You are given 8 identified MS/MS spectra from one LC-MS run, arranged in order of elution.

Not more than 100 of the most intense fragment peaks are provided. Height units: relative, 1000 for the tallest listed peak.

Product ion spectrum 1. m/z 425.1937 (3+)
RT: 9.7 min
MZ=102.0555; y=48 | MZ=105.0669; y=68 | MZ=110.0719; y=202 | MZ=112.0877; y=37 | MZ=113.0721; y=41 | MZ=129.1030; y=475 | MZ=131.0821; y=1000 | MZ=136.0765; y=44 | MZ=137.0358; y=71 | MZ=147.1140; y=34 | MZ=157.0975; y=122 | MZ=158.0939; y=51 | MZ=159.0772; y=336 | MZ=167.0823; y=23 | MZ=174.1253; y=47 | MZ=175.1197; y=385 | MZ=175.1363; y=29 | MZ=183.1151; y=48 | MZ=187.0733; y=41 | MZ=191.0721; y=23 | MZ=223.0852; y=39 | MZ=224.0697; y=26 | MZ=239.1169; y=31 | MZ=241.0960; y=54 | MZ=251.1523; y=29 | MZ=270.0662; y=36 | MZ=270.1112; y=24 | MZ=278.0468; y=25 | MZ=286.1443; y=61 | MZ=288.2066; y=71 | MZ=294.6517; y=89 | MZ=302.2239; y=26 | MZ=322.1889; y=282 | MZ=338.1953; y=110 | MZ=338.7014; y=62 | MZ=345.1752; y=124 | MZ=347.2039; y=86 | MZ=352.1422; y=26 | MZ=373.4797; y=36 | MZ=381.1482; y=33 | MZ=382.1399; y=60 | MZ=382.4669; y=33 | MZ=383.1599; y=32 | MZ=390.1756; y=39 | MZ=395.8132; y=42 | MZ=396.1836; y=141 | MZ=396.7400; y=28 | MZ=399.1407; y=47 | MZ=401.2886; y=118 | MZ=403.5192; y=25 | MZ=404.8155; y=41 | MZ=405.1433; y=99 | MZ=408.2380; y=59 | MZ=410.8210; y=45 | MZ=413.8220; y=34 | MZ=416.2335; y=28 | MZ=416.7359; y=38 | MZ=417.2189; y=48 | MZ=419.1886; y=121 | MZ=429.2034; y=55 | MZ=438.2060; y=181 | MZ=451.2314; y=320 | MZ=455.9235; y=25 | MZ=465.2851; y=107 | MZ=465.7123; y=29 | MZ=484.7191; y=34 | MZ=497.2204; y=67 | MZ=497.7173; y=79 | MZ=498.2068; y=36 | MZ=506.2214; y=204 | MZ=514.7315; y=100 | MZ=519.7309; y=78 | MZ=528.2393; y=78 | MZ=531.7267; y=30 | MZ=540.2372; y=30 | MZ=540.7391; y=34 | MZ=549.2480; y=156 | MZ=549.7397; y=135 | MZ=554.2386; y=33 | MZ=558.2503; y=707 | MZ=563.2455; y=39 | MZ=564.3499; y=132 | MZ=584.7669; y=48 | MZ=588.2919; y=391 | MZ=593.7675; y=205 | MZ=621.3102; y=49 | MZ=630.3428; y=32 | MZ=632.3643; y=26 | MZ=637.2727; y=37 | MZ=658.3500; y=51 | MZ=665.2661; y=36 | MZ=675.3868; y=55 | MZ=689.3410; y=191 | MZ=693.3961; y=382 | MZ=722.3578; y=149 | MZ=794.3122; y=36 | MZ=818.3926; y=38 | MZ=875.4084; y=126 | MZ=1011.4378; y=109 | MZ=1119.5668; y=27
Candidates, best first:
  SASH(+15.99)GETHEFR - 0.90
PTMs: oxidation on H4
Share of listed intensity explained: 58%
Bond coverage: 9 of 10
From protein: Chaperone protein HtpG (htpG, A0A4P6HHB8)
Peak labels:
175.1197,y1
322.1889,y2
451.2314,y3
588.2919,y4
294.6517,y4++
689.3410,y5
345.1752,y5++
875.4084,y7
438.2060,y7++
514.7315,y8++
558.2503,y9++
593.7675,y10++
396.1836,y10+++
159.0772,b2
158.0939,y1-NH3
429.2034,y7-H2O++
1011.4378,y8-NH3
506.2214,y8-NH3++
549.2480,y9-H2O++
549.7397,y9-NH3++
584.7669,y10-H2O++
131.0821,a2
419.1886,precursor-H2O+++
187.0733,int GE
223.0852,int SH(+15.99)-H2O
239.1169,int TH
241.0960,int SH(+15.99)
102.0555,imm E
110.0719,imm H
112.0877,imm R-NH3

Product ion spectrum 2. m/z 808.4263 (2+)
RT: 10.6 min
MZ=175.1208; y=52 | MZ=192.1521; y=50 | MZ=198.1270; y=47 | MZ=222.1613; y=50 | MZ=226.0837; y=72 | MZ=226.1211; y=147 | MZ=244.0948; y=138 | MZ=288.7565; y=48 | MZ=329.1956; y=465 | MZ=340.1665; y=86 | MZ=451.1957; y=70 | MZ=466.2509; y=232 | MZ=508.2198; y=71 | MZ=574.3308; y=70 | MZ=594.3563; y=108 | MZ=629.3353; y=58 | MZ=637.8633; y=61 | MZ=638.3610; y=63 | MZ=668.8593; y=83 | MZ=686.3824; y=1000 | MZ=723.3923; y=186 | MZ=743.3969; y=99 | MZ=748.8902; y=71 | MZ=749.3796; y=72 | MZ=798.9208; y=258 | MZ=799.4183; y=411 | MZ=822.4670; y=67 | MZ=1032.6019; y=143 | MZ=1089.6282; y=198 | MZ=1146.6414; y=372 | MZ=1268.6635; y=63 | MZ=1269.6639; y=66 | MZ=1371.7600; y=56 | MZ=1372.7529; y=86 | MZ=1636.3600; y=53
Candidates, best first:
  ENPQGGPLVEKHPGR at M+1 - 0.99
PTMs: none
Share of listed intensity explained: 90%
Bond coverage: 12 of 14
From protein: Pyridine nucleotide-disulfide oxidoreductase (C3Y92_14575, A0A4P6HMG7)
Peak labels:
175.1208,y1
329.1956,y3
466.2509,y4
594.3563,y5
723.3923,y6
822.4670,y7
1032.6019,y9
1089.6282,y10
1146.6414,y11
637.8633,y12++
1371.7600,y13
686.3824,y13++
743.3969,y14++
244.0948,b2
629.3353,y12-NH3++
226.0837,b2-H2O
451.1957,b4-H2O
508.2198,b5-H2O
1268.6635,b12-H2O
798.9208,precursor-H2O++
799.4183,precursor-NH3++
198.1270,int PQ-CO
226.1211,int PQ
340.1665,int NPQ
638.3610,y12++ iso1
1269.6639,b12-H2O iso1
1372.7529,y13 iso1

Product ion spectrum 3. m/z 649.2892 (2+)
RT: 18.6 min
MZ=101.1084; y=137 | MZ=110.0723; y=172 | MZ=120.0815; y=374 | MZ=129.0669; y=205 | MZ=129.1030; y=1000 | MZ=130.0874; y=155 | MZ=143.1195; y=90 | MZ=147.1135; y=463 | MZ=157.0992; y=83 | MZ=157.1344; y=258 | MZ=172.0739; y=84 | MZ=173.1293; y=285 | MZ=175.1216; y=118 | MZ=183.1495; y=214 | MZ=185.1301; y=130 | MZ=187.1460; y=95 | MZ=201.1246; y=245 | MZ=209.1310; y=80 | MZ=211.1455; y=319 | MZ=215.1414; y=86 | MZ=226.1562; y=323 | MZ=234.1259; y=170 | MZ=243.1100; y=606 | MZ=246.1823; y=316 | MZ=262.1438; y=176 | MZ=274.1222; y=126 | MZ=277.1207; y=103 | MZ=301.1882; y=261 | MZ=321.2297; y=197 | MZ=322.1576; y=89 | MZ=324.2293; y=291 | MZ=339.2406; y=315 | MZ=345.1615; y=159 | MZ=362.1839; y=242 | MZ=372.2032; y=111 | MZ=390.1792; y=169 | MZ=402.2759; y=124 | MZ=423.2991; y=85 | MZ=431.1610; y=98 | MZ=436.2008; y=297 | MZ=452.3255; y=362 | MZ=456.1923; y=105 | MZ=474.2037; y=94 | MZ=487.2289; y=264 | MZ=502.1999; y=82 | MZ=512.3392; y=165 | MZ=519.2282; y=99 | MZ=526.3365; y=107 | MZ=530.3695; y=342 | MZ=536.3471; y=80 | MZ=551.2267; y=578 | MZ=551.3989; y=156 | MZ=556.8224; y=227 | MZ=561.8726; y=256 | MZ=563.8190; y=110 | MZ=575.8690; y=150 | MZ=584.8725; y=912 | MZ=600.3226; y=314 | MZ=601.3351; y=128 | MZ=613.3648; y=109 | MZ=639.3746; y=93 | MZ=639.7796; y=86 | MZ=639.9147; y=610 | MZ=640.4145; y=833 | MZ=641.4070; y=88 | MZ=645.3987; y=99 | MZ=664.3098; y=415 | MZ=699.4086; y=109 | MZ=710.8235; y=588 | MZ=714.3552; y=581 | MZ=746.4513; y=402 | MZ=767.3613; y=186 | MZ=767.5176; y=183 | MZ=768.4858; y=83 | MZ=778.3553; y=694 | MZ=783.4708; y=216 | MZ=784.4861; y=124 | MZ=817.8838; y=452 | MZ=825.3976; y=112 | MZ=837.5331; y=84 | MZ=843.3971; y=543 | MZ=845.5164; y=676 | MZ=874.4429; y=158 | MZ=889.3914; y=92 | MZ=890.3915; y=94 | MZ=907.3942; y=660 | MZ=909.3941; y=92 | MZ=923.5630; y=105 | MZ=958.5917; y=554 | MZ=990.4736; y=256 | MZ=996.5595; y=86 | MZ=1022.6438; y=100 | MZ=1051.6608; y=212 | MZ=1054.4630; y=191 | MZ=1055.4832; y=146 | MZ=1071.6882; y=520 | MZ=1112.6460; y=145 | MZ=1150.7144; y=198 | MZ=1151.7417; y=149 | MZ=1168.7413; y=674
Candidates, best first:
  AGNFENLDNM(+15.99)R at M+1 - 0.99
PTMs: oxidation on M10
Share of listed intensity explained: 27%
Bond coverage: 9 of 10
From protein: Trigger factor (tig, A0A4P6HLQ3)
Peak labels:
175.1216,y1
322.1576,y2
436.2008,y3
551.2267,y4
664.3098,y5
778.3553,y6
907.3942,y7
1054.4630,y8
129.0669,b2
243.1100,b3
390.1792,b4
519.2282,b5
372.2032,y3-CH4SO
487.2289,y4-CH4SO
714.3552,y6-CH4SO
843.3971,y7-CH4SO
889.3914,y7-H2O
990.4736,y8-CH4SO
502.1999,b5-NH3
362.1839,a4
639.7796,precursor-H2O++
120.0815,imm F
890.3915,y7-H2O iso1

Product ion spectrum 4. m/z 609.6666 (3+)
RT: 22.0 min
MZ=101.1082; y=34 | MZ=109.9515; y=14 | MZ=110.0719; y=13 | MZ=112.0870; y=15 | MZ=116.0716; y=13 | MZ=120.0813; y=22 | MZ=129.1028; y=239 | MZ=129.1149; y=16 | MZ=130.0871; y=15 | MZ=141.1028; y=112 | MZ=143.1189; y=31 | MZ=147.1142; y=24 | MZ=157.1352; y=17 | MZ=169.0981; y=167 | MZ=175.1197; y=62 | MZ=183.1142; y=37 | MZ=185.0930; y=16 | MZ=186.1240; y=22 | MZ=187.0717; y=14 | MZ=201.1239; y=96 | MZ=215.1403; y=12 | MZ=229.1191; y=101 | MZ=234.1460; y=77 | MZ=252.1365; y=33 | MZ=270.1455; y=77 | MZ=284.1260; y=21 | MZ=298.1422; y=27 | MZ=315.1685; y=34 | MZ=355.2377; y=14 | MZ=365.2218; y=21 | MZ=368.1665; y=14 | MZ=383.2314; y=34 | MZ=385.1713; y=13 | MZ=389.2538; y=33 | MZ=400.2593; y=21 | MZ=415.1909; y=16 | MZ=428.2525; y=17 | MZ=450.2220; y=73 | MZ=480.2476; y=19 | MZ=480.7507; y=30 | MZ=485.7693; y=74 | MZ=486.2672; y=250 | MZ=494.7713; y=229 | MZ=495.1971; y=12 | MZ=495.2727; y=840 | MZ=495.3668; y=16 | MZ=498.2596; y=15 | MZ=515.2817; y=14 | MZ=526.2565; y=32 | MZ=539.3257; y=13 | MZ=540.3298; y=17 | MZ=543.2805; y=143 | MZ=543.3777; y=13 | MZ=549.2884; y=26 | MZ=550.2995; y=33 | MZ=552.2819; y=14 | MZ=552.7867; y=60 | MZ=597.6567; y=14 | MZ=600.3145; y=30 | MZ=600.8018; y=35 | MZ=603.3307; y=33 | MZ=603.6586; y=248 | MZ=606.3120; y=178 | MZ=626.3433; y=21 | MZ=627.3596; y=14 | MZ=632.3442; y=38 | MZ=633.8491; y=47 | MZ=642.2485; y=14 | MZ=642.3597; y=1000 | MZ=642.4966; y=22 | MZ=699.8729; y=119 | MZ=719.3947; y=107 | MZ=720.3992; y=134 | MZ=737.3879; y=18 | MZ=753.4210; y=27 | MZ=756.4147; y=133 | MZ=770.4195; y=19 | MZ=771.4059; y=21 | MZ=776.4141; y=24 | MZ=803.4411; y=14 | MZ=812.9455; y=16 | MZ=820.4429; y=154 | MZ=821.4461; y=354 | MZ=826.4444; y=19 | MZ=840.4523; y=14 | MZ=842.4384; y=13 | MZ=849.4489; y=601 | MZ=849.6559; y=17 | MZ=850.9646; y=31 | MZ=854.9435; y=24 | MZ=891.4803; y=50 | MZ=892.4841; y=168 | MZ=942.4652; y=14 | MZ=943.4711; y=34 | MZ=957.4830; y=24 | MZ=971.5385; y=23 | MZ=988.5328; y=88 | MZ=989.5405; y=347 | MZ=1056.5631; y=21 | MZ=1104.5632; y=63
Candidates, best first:
  KGEIDPLIGRDNELTR at M+1 - 0.99
PTMs: none
Share of listed intensity explained: 38%
Bond coverage: 10 of 15
From protein: ATP-dependent Clp protease ATP-binding subunit ClpA (clpA, A0A4P6HKV8)
Peak labels:
175.1197,y1
389.2538,y3
632.3442,y5
480.7507,y8++
642.3597,y11++
699.8729,y12++
756.4147,y13++
849.4489,y15++
186.1240,b2
315.1685,b3
428.2525,b4
543.2805,b5
753.4210,b7
826.4444,b15++
943.4711,y8-NH3
1056.5631,y9-NH3
633.8491,y11-NH3++
840.4523,y15-H2O++
169.0981,b2-NH3
298.1422,b3-NH3
526.2565,b5-NH3
101.1082,a1
400.2593,a4
515.2817,a5
603.3307,precursor-H2O+++
603.6586,precursor-NH3+++
112.0870,imm R-NH3
129.1149,imm R

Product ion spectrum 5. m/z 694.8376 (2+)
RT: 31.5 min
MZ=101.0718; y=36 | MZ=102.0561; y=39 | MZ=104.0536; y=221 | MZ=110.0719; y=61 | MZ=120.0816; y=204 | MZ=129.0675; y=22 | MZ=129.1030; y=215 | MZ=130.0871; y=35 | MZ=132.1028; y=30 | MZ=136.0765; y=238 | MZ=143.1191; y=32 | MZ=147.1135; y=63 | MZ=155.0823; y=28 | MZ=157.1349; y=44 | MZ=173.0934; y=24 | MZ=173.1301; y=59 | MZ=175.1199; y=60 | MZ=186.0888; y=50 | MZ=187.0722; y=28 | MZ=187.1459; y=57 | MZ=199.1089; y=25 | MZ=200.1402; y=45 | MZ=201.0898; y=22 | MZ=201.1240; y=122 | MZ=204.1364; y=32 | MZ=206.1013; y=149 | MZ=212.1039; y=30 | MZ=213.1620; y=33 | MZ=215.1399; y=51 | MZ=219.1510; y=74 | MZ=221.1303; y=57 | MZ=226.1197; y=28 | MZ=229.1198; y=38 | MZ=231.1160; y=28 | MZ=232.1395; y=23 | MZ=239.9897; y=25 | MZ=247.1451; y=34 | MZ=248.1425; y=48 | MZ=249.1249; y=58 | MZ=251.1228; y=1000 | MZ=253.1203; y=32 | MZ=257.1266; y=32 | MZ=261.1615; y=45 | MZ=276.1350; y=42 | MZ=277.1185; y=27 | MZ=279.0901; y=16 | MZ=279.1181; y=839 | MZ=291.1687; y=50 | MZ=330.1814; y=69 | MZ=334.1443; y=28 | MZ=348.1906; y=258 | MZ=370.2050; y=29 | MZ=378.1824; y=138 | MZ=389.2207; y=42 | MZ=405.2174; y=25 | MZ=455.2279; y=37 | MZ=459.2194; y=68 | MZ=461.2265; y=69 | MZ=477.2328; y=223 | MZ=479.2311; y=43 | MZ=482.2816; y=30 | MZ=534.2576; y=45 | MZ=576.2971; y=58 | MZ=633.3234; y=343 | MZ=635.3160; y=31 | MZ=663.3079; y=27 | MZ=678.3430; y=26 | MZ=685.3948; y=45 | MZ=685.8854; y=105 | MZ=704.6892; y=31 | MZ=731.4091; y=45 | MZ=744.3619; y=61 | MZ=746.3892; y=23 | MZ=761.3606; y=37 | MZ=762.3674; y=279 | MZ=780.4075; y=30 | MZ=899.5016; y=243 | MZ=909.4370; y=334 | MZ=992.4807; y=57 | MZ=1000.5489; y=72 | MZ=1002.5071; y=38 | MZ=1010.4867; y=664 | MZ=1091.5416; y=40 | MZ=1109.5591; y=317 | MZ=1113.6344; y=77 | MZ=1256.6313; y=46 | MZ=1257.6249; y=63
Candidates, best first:
  MFVTFEGVEGSGK at M+1 - 0.99
PTMs: none
Share of listed intensity explained: 73%
Bond coverage: 12 of 12
From protein: Thymidylate kinase (tmk, A0A4P6HQ21)
Peak labels:
147.1135,y1
204.1364,y2
291.1687,y3
348.1906,y4
477.2328,y5
576.2971,y6
633.3234,y7
762.3674,y8
909.4370,y9
455.2279,y9++
1010.4867,y10
1109.5591,y11
1256.6313,y12
279.1181,b2
378.1824,b3
479.2311,b4
129.1030,y1-H2O
130.0871,y1-NH3
330.1814,y4-H2O
459.2194,y5-H2O
744.3619,y8-H2O
992.4807,y10-H2O
1091.5416,y11-H2O
461.2265,b4-H2O
251.1228,a2
173.1301,int VT-CO
187.0722,int EG
201.1240,int VT
219.1510,int FV-CO
221.1303,int TF-CO
229.1198,int VE
231.1160,int TF-H2O
247.1451,int FV
249.1249,int TF
277.1185,int FE
334.1443,int FEG
102.0561,imm E
104.0536,imm M
120.0816,imm F
1257.6249,y12 iso1

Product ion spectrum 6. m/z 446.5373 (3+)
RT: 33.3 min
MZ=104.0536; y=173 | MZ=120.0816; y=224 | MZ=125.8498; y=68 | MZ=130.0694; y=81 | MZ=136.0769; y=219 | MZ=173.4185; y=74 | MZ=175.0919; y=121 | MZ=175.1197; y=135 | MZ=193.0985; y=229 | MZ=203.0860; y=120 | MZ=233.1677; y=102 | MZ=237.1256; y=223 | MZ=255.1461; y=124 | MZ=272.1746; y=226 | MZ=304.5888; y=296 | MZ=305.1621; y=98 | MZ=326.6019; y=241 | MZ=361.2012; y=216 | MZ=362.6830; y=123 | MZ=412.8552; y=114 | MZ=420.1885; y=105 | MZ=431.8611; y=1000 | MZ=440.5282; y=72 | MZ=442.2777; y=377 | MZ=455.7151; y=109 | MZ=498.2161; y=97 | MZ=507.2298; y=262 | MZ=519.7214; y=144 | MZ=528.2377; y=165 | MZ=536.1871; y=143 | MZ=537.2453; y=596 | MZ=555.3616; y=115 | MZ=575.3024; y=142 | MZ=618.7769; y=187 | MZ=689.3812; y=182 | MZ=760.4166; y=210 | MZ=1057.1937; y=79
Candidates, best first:
  TYYADMLGIPR, carrying a calcium ion in place of two protons (+37.947 Da) at an undetermined site - 0.90
From protein: NADH:ubiquinone oxidoreductase (C3Y92_00840, A0A4V0YQC9)
Peak labels:
175.1197,y1
272.1746,y2
442.2777,y4
555.3616,y5
420.1885,y7++
455.7151,y8++
537.2453,y9++
618.7769,y10++
412.8552,y10+++
255.1461,y2-NH3
528.2377,y9-H2O++
237.1256,a2
440.5282,precursor-H2O+++
104.0536,imm M
136.0769,imm Y

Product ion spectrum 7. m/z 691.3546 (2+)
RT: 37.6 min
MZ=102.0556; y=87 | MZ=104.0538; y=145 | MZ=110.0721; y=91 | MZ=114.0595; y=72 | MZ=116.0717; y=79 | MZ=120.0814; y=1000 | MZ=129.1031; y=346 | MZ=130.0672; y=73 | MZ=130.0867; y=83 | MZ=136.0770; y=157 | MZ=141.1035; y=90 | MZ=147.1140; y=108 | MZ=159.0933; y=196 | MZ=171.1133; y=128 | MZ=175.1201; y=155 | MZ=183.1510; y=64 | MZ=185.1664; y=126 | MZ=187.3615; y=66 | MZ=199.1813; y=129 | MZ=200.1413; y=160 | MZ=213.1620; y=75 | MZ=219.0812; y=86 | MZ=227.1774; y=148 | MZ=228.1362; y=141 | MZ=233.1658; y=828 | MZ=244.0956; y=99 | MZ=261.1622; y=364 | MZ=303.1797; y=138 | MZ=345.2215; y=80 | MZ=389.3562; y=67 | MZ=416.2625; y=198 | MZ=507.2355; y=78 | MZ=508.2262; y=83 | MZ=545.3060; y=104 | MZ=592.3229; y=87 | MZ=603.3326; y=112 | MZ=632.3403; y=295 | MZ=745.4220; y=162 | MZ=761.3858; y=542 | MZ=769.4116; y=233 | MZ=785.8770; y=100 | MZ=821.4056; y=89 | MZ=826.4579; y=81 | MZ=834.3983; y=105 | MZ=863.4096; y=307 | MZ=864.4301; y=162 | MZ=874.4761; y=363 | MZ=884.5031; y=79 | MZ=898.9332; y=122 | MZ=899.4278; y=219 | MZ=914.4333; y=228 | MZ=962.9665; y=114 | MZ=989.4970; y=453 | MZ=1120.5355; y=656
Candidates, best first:
  FLMDLETDIAGR at M+1 - 0.99
PTMs: none
Share of listed intensity explained: 51%
Bond coverage: 8 of 11
From protein: Hypoxanthine phosphoribosyltransferase (hpt, A0A4P6HKS9)
Peak labels:
175.1201,y1
303.1797,y3
416.2625,y4
632.3403,y6
761.3858,y7
874.4761,y8
989.4970,y9
1120.5355,y10
261.1622,b2
507.2355,b4
233.1658,a2
102.0556,imm E
104.0538,imm M
120.0814,imm F

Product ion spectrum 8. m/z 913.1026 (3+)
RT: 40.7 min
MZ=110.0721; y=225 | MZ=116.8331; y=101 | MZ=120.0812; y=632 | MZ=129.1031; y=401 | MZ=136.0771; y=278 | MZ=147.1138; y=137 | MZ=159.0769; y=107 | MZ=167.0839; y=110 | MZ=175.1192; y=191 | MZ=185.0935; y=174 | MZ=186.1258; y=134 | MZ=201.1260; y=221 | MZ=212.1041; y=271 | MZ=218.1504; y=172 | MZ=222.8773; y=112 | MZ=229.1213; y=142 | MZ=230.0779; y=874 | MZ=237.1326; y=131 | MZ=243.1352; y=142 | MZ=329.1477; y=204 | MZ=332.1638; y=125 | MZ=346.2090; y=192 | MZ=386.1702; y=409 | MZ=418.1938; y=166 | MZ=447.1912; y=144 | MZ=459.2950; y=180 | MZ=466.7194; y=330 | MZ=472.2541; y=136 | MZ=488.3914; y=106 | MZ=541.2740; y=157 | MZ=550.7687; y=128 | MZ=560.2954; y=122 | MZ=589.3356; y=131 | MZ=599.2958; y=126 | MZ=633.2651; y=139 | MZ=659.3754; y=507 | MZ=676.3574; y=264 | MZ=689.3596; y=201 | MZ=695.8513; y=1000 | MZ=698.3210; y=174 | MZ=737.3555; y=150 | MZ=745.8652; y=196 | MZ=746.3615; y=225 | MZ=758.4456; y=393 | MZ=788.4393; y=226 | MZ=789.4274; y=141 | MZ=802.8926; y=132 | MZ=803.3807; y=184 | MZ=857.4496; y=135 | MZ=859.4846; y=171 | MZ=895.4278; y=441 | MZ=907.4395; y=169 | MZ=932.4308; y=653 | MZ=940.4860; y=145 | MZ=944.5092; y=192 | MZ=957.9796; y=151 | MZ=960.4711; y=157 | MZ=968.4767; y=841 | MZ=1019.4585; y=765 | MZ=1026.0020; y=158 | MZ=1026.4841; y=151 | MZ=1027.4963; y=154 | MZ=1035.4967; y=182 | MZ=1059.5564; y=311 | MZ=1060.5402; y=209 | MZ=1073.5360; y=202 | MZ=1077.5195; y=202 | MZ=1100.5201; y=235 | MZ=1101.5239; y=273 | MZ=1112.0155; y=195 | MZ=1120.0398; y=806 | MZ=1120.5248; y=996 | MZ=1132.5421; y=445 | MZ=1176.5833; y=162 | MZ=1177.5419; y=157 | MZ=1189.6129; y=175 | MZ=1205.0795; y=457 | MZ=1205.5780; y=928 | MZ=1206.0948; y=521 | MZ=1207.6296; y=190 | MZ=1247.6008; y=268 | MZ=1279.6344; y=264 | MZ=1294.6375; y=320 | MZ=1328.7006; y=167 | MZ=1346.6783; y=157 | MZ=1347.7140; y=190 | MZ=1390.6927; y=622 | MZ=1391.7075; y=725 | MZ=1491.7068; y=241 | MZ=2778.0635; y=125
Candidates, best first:
  DNVGISTDPIVNPNFISPHNFMMR with a sodium ion in place of a proton (+21.982 Da); the site is not settled - 0.90
From protein: Adenylyl-sulfate reductase subunit alpha (aprA, A0A4P6HRV0)
Peak labels:
175.1192,y1
698.3210,y5
418.1938,y6++
932.4308,y7
466.7194,y7++
1019.4585,y8
1132.5421,y9
1279.6344,y10
745.8652,y12++
802.8926,y13++
1026.0020,y17++
1120.0398,y19++
1176.5833,y20++
1205.0795,y21++
230.0779,b2
329.1477,b3
386.1702,b4
1247.6008,b12
1077.5195,b20++
737.3555,y12-NH3++
907.4395,precursor-NH3+++
110.0721,imm H
120.0812,imm F
746.3615,y12++ iso1
1205.5780,y21++ iso1

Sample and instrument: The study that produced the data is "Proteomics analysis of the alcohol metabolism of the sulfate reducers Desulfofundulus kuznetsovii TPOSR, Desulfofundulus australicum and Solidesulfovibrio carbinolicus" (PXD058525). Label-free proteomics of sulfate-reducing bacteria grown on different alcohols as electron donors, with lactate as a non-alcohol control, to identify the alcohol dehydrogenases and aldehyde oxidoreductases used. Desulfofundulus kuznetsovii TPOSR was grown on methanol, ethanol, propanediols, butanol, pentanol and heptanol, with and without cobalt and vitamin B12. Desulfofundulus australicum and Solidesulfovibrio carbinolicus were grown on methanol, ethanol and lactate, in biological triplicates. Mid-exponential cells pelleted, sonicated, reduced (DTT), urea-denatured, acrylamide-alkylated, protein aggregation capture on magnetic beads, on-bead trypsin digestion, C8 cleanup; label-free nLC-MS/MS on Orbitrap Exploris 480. The sample: material: cells; genotype: wild type; treatment: electron donor: methanol; dose: 20 mM; medium: sulfate basal medium with cobalt and vitamin B12; time: mid-exponential phase. Proteins were subjected to digestion with trypsin. The instrument was Orbitrap Exploris 480, and the fragmentation method was HCD.